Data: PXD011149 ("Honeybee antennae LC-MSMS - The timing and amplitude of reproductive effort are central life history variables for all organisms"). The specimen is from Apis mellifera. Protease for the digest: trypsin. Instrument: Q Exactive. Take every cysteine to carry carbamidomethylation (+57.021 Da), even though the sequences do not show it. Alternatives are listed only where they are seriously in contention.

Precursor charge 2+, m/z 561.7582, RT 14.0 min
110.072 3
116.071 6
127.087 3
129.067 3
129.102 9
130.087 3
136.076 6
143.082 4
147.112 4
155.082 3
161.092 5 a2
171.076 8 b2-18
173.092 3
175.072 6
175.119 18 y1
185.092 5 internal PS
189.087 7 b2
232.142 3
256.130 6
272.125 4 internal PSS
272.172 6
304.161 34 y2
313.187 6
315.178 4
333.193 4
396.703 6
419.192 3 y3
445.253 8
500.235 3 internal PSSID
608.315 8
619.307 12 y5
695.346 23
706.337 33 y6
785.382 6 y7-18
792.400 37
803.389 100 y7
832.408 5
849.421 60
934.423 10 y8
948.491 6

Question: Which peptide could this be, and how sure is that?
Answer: STMPSSIDER, probability 99%
Probable second peptide in the scan: SSVGPSYNVGR [z=2] - 175.072 b2 | 232.142 y2 | 445.253 y4 | 608.315 y5 | 695.346 y6 | 792.400 y7 | 849.421 y8 | 948.491 y9